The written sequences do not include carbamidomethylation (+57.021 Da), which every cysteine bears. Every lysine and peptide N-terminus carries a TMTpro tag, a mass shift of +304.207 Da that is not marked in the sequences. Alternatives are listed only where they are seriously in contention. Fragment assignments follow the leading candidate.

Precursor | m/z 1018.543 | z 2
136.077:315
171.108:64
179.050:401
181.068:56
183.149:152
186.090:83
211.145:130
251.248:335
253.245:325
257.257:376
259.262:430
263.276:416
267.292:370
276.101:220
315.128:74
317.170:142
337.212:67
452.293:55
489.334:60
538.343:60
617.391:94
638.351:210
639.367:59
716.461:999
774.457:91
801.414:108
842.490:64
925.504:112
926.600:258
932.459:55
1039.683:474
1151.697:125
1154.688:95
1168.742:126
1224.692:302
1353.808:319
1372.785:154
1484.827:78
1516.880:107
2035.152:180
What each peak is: imm. Y (136.077), y1 (179.050), y2 (276.101), int. QGE (315.128), b2 (489.334), b4 (617.391), int. PLIQGE (638.351), b5 (716.461), b7 (926.600), b8 (1039.683), b11 (1353.808), b12 (1516.880)
Likeliest peptide: AIGAVPLIQGEYMIPC
Est. probability: 99%
Competing matches: n/a
Share of listed intensity explained: 43%
Cleavages seen: 9 of 15
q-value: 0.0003
From protein: Cathepsin D (Ctsd, G3I4W7)
Protein's organism: Cricetulus griseus
Peptide ends: one end was not made by the enzyme

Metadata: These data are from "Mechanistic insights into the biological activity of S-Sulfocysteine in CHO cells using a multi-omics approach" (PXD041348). This one is from Cricetulus griseus. Conditions of this sample: run type: fraction series; strain: CHO-K1 GS; material: cells; extract: tryptic peptides, high pH reversed-phase fraction; fraction: fraction 3. Proteolysis: trypsin. Acquisition instrument: timsTOF Pro.